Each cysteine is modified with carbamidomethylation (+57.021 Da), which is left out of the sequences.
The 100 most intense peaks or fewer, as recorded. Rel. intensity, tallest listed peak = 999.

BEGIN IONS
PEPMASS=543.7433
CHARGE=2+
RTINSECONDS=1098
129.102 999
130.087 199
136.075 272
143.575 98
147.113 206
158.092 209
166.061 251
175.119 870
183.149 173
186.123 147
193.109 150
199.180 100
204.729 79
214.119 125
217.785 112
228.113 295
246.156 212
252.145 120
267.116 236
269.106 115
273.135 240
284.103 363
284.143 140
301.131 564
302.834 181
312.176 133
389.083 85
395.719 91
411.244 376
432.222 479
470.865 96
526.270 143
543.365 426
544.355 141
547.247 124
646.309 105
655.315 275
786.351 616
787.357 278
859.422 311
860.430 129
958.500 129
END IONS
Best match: YHMEDVHR
Estimated probability: 0.99
Chemical formula: C46H67N15O14S
Calculated mass: 1085.4713 Da
Precursor mass error: +0.7 ppm
Matched intensity: 38%
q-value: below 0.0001
Residues the ladder does not order: Y1-H2
Peak annotations:
175.119,y1
312.176,y2
411.244,y3
526.270,y4
655.315,y5
786.351,y6
301.131,b2
158.092,y1-NH3
273.135,a2
136.075,imm(Y)
787.357,y6 M+1

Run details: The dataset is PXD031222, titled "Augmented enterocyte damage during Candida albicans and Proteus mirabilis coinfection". Species listed for the study: Candida albicans and Proteus mirabilis HI4320. Conditions of this sample: strain: HI4320; medium: KBM cell culture medium; treatment: none (unconditioned medium); time: 5 h. Protease used: trypsin. Acquisition was done on Q Exactive HF.